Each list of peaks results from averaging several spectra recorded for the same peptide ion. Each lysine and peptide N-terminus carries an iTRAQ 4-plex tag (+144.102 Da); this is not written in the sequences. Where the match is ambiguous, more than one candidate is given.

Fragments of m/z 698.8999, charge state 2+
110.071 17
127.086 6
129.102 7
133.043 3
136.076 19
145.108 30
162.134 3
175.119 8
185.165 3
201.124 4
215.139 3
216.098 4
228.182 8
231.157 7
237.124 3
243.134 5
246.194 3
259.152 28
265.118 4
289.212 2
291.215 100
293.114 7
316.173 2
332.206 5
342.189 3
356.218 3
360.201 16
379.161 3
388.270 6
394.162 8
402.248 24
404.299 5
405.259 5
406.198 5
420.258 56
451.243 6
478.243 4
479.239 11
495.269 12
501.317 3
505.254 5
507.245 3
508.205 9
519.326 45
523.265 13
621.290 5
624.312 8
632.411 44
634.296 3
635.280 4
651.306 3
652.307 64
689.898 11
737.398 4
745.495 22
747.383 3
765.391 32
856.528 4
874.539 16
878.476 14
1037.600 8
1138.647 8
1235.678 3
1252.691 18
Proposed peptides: {"NTYEILVEK": 0.99}
Theoretical neutral mass: 1395.7853 Da
Cleavages seen: 8 of 8
Protein's organism: Plasmodium falciparum
Order taken from the database: none
Fragment ions:
110.071 17 ?
127.086 6 ?
129.102 7 ?
133.043 3 ?
136.076 19 immonium Y
145.108 30 cleaved tag
162.134 3 ?
175.119 8 ?
185.165 3 ?
201.124 4 ?
215.139 3 internal EI-CO
216.098 4 ?
228.182 8 ?
231.157 7 a1
237.124 3 internal TY-CO
243.134 5 internal EI
246.194 3 ?
259.152 28 b1
265.118 4 internal TY
289.212 2 ?
291.215 100 y1
293.114 7 internal YE
316.173 2 ?
332.206 5 a2
342.189 3 b2-H2O
356.218 3 internal EIL
360.201 16 b2
379.161 3 ?
388.270 6 ?
394.162 8 internal TYE
402.248 24 y2-H2O
404.299 5 ?
405.259 5 ?
406.198 5 internal YEI
420.258 56 y2
451.243 6 ?
478.243 4 ?
479.239 11 ?
495.269 12 a3
501.317 3 y3-H2O
505.254 5 b3-H2O
507.245 3 internal TYEI
508.205 9 ?
519.326 45 y3
523.265 13 b3
621.290 5 ?
624.312 8 a4
632.411 44 y4
634.296 3 b4-H2O
635.280 4 b4-NH3
651.306 3 ?
652.307 64 b4
689.898 11 p-H2O++
737.398 4 a5
745.495 22 y5
747.383 3 b5-H2O
765.391 32 b5
856.528 4 y6-H2O
874.539 16 y6
878.476 14 b6
1037.600 8 y7
1138.647 8 y8
1235.678 3 ?
1252.691 18 ?

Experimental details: This sample is of Plasmodium falciparum origin. Method used for fragmentation: HCD.